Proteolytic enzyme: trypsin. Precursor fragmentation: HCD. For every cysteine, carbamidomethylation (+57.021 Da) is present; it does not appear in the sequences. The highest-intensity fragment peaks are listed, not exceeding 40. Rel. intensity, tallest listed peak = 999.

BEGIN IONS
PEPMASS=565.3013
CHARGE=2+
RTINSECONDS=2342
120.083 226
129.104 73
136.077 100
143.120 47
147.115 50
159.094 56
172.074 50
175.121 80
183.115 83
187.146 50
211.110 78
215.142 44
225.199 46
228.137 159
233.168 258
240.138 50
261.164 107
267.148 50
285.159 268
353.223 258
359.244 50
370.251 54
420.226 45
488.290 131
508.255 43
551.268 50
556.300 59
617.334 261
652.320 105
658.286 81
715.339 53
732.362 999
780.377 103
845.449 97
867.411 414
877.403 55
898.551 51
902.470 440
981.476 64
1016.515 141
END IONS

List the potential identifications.
#1 LNGLN(+0.98)EEIAR (very high, 99%)

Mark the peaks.
y(1)+ 175.121, y(3)+ 359.244, y(4)+ 488.290, y(5)+ 617.334, y(6)+ 732.362, y(7)+ 845.449, y(8)+ 902.470, y(9)+ 1016.515, b(2)+ 228.137, b(3)+ 285.159, y(6)-NH3+ 715.339, b(2)-NH3+ 211.110, b(3)-H2O+ 267.148, precursor-H2O++ 556.300, internal NG 172.074